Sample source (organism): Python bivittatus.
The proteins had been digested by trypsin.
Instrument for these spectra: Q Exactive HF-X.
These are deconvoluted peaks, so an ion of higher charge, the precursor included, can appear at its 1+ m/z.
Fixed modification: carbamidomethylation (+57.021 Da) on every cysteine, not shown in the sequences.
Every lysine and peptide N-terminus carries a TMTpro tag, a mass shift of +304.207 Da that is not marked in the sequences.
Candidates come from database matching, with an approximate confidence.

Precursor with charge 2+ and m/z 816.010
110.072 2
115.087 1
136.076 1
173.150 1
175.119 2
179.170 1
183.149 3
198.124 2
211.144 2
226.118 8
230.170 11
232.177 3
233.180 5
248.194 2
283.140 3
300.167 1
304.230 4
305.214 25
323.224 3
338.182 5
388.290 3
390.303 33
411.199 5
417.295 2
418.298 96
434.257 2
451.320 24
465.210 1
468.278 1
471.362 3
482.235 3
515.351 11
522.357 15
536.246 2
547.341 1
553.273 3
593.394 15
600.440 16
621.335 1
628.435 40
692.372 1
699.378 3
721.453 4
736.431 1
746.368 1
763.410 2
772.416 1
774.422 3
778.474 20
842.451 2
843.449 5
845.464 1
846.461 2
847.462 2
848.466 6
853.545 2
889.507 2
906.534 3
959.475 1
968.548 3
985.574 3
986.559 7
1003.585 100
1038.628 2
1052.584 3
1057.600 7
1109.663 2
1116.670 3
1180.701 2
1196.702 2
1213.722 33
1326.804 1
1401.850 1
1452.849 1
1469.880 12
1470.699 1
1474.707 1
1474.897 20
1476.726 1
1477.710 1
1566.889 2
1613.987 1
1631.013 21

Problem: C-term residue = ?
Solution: K, lysine.

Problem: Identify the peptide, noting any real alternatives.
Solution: LPIPQGQAAK
Conf.: confident

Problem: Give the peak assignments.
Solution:
* 183.149 = internal-PI-28
* 198.124 = internal-PQ-28
* 211.144 = internal-PI
* 226.118 = internal-PQ
* 283.140 = internal-PQG
* 305.214 = intact tag
* 390.303 = a1
* 411.199 = internal-PQGQ
* 418.298 = b1
* 451.320 = y1
* 482.235 = internal-PQGQA
* 515.351 = b2
* 522.357 = y2
* 553.273 = internal-PQGQAA
* 593.394 = y3
* 600.440 = a3
* 621.335 = internal-PIPQGQ
* 628.435 = b3
* 721.453 = y4
* 778.474 = y5
* 853.545 = b5
* 889.507 = y6-17
* 906.534 = y6
* 986.559 = y7-17
* 1003.585 = y7
* 1038.628 = b7
* 1109.663 = b8
* 1116.670 = y8
* 1180.701 = b9
* 1196.702 = y9-17
* 1213.722 = y9
* 1631.013 = precursor

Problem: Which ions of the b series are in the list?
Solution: b1, b2, b3, b5, b7, b8 and b9.